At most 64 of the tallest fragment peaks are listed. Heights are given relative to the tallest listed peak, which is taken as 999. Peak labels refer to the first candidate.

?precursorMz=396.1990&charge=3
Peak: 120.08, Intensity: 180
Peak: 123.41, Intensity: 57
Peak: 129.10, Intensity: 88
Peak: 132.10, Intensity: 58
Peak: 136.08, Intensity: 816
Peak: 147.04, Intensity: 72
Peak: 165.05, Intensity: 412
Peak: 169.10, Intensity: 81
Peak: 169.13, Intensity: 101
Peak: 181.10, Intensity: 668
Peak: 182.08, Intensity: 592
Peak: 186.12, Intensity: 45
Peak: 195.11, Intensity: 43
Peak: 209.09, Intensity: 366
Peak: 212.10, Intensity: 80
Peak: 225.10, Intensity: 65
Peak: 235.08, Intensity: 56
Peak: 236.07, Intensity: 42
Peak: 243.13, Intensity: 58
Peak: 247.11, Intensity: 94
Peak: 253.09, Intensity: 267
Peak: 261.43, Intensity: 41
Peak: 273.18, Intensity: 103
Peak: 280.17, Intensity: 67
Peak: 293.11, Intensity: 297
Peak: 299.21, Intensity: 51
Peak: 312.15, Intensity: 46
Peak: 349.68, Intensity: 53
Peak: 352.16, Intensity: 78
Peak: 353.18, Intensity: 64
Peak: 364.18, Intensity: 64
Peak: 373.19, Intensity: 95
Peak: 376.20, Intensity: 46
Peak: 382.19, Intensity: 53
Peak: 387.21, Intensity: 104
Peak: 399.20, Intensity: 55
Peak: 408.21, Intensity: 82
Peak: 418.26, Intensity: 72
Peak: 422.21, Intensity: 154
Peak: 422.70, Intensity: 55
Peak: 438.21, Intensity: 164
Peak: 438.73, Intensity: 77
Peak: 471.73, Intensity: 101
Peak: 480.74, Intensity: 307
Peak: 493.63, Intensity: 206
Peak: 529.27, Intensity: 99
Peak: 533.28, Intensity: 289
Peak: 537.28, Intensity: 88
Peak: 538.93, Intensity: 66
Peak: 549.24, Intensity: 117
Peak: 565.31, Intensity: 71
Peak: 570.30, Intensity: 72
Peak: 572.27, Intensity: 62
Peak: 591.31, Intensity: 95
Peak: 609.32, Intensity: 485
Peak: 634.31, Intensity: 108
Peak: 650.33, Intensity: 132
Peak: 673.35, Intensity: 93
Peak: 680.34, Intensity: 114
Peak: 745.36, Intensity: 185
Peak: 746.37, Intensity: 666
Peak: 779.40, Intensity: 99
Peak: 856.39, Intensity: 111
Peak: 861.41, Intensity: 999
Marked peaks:
ion	m/z
y1 +Y	182.08
y5	609.32
y7 +DH	861.41
y8++ +V	480.74
y9++ +P	529.27
b7++	382.19
b8++ +I	438.73
y2-H2O	293.11
y5-H2O	591.31
y7-H2O++	422.21
y7-NH3++	422.70
y8-H2O++	471.73
b2-H2O	209.09
b7-H2O	745.36
b7-H2O++	373.19
internal-GK	186.12
internal-DH-CO	225.10
internal-IE	243.13
internal-DH	253.09
internal-GKI	299.21
internal-VDH	352.16
internal-DHGK	438.21
imm. Y	136.08
Putative IDs: {"EPVDHGKIEY": "very strong, 99%"}
Mass error: +7.2 ppm
Backbone bonds with an ion: 7 of 9
Protein: Probable ATP-dependent RNA helicase DDX46 (DDX46, Q7L014)
Species: Homo sapiens

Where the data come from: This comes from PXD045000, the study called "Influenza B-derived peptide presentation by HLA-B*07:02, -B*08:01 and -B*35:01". The origin of the sample is Homo sapiens. Experimental condition: strain: C1R.B*35:01; material: B-lymphoblastoid cells; genotype: transfected with HLA-B*35:01; treatment: uninfected; extract: HLA class I peptides immunopurified with W6/32 antibody; fraction: pool 1. Take into account that no protease digestion was applied to these peptides. Instrument for these spectra: Q Exactive.